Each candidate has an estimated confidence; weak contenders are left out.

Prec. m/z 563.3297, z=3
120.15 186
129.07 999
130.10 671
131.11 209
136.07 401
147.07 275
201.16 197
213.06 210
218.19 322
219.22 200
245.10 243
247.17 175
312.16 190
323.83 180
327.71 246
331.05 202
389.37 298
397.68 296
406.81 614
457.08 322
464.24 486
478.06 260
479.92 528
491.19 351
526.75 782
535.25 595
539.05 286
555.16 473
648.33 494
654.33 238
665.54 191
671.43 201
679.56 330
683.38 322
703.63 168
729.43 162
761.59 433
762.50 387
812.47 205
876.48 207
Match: DGRILKEDILGFLAK - 99%
Elemental formula: C77H130N20O22
Monoisotopic mass: 1686.9669 Da
Precursor error: +0.2 ppm
Intensity explained: 55%
Bonds covered: 10 of 14
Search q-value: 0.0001
Neutral mass: 1686.967 Da
Order taken from the database: D1-L5
Interpreted peaks: 147.07 [y1], 218.19 [y2], 331.05 [y3], 478.06 [y4], 535.25 [y5], 648.33 [y6], 761.59 [y7], 876.48 [y8], 555.16 [b5], 683.38 [b6], 812.47 [b7], 406.81 [b7++], 464.24 [b8++], 679.56 [b12++], 491.19 [b13+++], 129.07 [y1-H2O], 201.16 [y2-NH3], 312.16 [b3-NH3], 397.68 [b7-H2O++], 120.15 [immonium F]

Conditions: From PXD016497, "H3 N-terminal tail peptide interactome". Sample source (organism): Xenopus laevis. Experimental condition: material: egg extract; extract: biotinylated H3.3 N-terminal tail peptide pull-down, streptavidin beads. Enzyme: trypsin. Which instrument and fragmentation? Orbitrap Fusion and HCD. MS2 resolution: low (0.5 m/z tolerance).